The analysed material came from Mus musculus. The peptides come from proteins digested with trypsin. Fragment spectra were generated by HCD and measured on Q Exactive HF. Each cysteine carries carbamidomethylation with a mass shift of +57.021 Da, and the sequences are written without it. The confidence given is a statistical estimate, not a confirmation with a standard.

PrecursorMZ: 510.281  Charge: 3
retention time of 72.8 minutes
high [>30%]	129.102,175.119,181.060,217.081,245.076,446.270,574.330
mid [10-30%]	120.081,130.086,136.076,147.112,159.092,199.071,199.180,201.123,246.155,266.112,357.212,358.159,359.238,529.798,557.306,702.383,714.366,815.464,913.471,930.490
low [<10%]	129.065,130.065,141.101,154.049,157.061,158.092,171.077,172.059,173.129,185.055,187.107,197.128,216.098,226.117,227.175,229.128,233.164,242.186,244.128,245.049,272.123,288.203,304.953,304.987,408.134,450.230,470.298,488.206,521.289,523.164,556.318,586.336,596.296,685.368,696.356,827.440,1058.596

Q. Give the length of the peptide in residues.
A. Peptide length = 13 residues.

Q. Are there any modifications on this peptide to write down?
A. None.

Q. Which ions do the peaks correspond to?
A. 158.09 -> y1-NH3, 173.13 -> internal SI-CO, 175.12 -> y1, 199.18 -> internal LL-CO, 201.12 -> internal SI, 216.10 -> internal QS, 217.08 -> a2, 227.18 -> internal LL, 229.13 -> y2-NH3, 242.19 -> internal LK, 244.13 -> internal KD, 245.08 -> b2, 246.16 -> y2, 357.21 -> internal LKD, 358.16 -> b3, 359.24 -> y3, 446.27 -> y4, 470.30 -> internal LLKD, 521.29 -> y9-NH3++, 529.80 -> y9++, 556.32 -> y5-H2O, 557.31 -> y5-NH3, 574.33 -> y5, 586.34 -> y10++, 685.37 -> y6-NH3, 696.36 -> b6-H2O, 702.38 -> y6, 714.37 -> b6, 815.46 -> y7, 827.44 -> b7, 913.47 -> y8-NH3, 930.49 -> y8, 1058.60 -> y9

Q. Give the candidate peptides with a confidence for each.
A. DELLKDLQQSIAR
Conf.: secure